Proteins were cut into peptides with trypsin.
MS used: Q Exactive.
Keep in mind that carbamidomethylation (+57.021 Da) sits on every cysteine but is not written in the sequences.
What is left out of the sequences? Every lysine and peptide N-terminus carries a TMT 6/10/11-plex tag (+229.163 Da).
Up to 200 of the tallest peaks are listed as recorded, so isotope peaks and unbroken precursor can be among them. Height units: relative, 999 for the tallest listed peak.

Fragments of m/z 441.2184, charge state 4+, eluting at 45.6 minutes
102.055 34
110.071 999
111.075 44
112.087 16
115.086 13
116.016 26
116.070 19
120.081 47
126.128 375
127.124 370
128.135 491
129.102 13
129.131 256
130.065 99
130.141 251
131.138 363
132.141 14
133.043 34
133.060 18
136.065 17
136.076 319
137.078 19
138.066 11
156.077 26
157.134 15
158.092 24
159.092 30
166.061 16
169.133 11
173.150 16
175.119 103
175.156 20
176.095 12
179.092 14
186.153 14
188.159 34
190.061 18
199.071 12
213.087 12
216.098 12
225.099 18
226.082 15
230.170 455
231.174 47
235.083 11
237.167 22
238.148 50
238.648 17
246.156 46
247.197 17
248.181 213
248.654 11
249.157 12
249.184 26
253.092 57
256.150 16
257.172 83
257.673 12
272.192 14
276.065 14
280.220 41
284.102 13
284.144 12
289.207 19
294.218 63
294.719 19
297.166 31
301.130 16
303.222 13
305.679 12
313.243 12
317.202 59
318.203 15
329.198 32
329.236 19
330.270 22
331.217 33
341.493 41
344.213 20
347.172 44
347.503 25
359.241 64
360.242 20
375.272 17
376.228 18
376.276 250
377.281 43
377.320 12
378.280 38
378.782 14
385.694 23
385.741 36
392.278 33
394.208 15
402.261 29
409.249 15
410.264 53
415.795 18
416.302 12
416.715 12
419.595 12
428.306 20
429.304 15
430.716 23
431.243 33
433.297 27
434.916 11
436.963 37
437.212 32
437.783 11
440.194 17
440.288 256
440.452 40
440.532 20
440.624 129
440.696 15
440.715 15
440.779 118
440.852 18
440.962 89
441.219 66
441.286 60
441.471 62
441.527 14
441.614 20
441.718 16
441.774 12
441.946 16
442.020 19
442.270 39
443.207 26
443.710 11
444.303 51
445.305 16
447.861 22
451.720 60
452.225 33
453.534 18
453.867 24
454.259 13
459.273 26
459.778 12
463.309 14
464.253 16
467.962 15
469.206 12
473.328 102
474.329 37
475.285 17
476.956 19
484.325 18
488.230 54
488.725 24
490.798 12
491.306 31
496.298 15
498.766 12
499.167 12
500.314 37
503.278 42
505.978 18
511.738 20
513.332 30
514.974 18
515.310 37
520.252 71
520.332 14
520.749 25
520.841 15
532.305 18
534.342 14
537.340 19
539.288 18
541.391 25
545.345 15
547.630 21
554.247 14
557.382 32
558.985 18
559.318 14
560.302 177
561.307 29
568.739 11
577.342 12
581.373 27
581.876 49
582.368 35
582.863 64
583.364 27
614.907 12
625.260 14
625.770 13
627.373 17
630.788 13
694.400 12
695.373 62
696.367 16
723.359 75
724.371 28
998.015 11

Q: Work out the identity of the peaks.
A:
- 376.276: y1 +K
- 513.332: y2 +H
- 257.172: y2++
- 627.373: y3 +N
- 394.208: y4++ +C
- 451.720: y5++ +D
- 520.252: y6++ +H
- 347.172: y6+++
- 317.202: b1 +S
- 503.278: b2 +W
- 560.302: b3 +G
- 723.359: b4 +Y
- 430.716: b5++ +H
- 488.230: b6++ +D
- 625.260: b8++ +CN
- 248.654: y2-NH3++
- 305.679: y3-NH3++
- 385.694: y4-NH3++
- 443.207: y5-NH3++
- 511.738: y6-NH3++
- 289.207: a1
- 475.285: a2
- 532.305: a3
- 695.373: a4
- 436.963: p-NH3++++
- 441.219: p++++
- 225.099: int. HD-CO
- 253.092: int. HD
- 276.065: int. DC
- 301.130: int. YH
- 110.071: Imm-H
- 133.043: Imm-C(cam)
- 136.076: Imm-Y
- 159.092: Imm-W
- 230.170: intact tag
- 126.128: reporter ion
- 127.124: reporter ion
- 128.135: reporter ion
- 129.131: reporter ion
- 130.141: reporter ion
- 131.138: reporter ion
- 111.075: Imm-H M+1
- 132.141: reporter ion M+1
- 137.078: Imm-Y M+1
- 231.174: intact tag M+1
- 257.673: y2++ M+1
- 318.203: b1 M+1
- 347.503: y6+++ M+1
- 377.281: y1 M+1
- 437.212: p-NH3++++ M+1
- 441.471: p++++ M+1
- 441.718: p++++ M+2
- 443.710: y5-NH3++ M+1
- 452.225: y5++ M+1
- 520.749: y6++ M+1
- 561.307: b3 M+1

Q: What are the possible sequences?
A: SWGYHDCNHK
Posterior probability: 99%